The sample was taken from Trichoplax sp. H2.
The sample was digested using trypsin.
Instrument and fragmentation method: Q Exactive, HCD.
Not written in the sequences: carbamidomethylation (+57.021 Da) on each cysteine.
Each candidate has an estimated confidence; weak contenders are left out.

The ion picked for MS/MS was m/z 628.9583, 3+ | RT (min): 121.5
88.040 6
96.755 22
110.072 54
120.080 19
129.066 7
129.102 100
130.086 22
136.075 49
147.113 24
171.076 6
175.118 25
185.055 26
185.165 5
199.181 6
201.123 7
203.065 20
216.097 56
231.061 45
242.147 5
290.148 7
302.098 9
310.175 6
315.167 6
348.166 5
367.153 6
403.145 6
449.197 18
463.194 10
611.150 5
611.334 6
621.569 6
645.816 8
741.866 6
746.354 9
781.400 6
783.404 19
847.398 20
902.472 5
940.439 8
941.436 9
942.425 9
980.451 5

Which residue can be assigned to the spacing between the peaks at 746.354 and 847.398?
The difference is 101.044, which corresponds to threonine (T), residue mass 101.048.

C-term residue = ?
Lysine (K)

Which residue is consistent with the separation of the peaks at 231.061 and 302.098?
Difference 71.037, in line with alanine (A) (residue mass 71.037).

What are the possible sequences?
DDATKPCHLTAFM[Oxidation]AYK
Confidence: 99%

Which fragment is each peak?
a1+ = 88.040, Imm-H = 110.072, Imm-F = 120.080, y1-H2O+ = 129.102, y1-NH3+ = 130.086, Imm-Y = 136.075, y1+ = 147.113, a2+ = 203.065, b2+ = 231.061, b3+ = 302.098, y2+ = 310.175, b4+ = 403.145, b8++ = 463.194, y12++ = 741.866, y6+ = 746.354, y7-CH4SO+ = 783.404, y7+ = 847.398

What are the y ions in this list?
y1, y2, y6, y7 and y12.

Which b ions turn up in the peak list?
b2, b3, b4 and b8.